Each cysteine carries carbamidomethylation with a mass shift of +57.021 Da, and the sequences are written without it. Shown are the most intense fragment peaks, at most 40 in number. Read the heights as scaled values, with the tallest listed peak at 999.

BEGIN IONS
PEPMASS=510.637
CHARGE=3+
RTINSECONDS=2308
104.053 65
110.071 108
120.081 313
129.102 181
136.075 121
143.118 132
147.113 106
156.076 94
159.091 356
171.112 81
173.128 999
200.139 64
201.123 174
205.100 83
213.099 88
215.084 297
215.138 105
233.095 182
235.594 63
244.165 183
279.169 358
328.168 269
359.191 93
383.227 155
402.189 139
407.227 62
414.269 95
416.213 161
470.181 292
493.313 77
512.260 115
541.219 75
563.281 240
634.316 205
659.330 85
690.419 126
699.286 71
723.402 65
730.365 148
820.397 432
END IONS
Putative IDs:
1) KPTEIATVGLLYPK - 0.90
Mods: none; Molecular formula: C72H120N16O20; Calculated monoisotopic mass: 1528.8865 Da; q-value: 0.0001; Order not fixed by the main ion series: K1-V8, G9-L11
Interpreted peaks: 129.102: y1-H2O, 136.075: immonium Y, 147.113: y1, 244.165: y2, 407.227: y3, 690.419: y6, 723.402: b7-H2O

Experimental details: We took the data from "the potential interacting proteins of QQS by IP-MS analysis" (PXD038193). The sample comes from Arabidopsis thaliana. Digestion enzyme: trypsin. Spectra were recorded on LTQ using HCD fragmentation.